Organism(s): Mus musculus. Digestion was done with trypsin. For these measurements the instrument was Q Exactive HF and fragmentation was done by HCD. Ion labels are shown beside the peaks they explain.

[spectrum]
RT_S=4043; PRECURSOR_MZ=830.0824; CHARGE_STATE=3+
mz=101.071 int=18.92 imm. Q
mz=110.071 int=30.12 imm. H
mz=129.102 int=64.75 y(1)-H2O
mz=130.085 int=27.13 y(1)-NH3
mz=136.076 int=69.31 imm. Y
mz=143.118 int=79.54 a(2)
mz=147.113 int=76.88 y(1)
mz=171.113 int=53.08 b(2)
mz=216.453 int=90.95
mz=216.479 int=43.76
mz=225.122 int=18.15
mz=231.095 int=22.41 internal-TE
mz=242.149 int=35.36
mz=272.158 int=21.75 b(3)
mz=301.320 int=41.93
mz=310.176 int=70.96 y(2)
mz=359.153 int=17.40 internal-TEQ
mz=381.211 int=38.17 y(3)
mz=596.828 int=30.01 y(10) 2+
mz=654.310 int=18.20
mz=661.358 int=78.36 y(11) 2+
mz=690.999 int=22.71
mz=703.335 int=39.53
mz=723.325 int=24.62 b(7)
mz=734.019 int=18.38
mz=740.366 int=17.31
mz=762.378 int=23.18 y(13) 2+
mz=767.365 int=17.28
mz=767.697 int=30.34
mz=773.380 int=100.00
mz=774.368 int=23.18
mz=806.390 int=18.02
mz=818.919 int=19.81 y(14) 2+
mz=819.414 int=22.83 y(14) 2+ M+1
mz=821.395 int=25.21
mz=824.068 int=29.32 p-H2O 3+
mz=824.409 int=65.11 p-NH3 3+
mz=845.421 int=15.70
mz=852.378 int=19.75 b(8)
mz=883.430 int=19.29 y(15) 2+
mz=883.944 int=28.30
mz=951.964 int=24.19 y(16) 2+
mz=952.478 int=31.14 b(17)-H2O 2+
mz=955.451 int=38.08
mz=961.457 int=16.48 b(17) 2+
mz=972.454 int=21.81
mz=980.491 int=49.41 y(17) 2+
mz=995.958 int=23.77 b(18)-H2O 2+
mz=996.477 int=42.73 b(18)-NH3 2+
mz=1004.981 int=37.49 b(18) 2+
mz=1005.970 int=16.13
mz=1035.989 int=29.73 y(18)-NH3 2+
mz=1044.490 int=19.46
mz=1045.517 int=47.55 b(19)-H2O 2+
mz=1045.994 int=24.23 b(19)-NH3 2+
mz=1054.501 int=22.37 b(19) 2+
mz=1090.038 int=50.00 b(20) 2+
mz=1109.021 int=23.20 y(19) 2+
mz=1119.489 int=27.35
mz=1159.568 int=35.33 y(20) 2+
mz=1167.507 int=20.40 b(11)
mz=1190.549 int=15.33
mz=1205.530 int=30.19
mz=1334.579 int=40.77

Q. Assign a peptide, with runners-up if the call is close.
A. AVTEQGHELSN(deam)EERNLLSVAYK
Confidence: good
Other contenders: AVTEQGHELSNEERN(deam)LLSVAYK, speculative
Too few site-determining ions to place the modification firmly.

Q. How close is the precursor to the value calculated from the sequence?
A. Using the theoretical m/z of 830.0820, one obtains an error of +0.5 ppm.